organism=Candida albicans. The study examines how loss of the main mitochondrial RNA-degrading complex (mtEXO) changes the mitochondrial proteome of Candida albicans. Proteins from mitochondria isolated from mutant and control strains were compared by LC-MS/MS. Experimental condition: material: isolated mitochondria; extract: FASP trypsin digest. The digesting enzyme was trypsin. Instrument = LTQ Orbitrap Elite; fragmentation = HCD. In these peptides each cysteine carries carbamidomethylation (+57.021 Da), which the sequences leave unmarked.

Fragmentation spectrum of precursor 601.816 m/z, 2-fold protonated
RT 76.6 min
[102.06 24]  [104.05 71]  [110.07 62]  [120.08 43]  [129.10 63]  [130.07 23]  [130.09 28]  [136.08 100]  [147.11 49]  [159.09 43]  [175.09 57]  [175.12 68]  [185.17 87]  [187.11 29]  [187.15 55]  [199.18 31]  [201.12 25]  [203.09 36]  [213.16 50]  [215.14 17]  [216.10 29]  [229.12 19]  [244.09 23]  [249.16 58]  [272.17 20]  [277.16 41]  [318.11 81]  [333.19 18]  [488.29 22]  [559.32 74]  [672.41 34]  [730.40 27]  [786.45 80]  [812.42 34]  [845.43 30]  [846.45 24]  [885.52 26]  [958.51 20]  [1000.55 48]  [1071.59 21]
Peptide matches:
1. MADVNIALAER (prob. 99%)
Modified residues: none; Theoretical neutral mass: 1201.6125 Da; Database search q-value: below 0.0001; Protein: NAD-dependent epimerase/dehydratase domain-containing protein (CAALFM_C301610WA, A0A1D8PJA6); Location: 139-149; Organism: Candida albicans
Fragment ions: {"102.06": "imm. E", "104.05": "imm. M", "175.09": "a(2)", "175.12": "y(1)", "203.09": "b(2)", "318.11": "b(3)", "488.29": "y(4)", "559.32": "y(5)", "672.41": "y(6)", "786.45": "y(7)", "885.52": "y(8)", "1000.55": "y(9)", "1071.59": "y(10)"}